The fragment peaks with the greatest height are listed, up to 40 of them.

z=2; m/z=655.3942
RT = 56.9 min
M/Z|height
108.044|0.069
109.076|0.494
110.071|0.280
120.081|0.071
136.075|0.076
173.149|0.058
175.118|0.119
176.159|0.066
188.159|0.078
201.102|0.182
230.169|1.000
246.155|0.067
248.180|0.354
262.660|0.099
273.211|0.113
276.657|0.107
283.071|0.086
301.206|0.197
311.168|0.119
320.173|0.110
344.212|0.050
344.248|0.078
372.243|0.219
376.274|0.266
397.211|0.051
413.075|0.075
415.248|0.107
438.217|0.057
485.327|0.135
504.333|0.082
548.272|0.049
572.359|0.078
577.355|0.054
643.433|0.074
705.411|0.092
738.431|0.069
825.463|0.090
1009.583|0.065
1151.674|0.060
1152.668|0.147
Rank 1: (+229.16)-AALSSFQK(+229.16), probability 0.99
PTMs: a TMT 6/10/11-plex tag on the N-terminus and a TMT 6/10/11-plex tag on K8
Calculated mass: 1308.7807 Da
Share of listed intensity explained: 44%
Bond coverage: 6 of 7
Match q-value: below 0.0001
Taxon: Mus musculus
Precursor neutral mass: 1308.774 Da
Marked peaks:
ion	m/z
y(1)+	376.274
y(2)+	504.333
y(4)+	738.431
y(5)+	825.463
y(7)+	1009.583
b(1)+	301.206
b(2)+	372.243
b(3)+	485.327
b(4)+	572.359
a(1)+	273.211
a(2)+	344.248
immonium F	120.081
intact tag	230.169

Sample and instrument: The sample under study is from Mus musculus. Experimental condition: material: CD4+ T cell blasts; extract: streptavidin affinity purification; mixed: p110δ-AviTag vs control pull-down, unstimulated vs TCR-stimulated. Protease for the digest: trypsin. The peptide ions were fragmented by HCD; the mass spectrometer was Q Exactive Plus.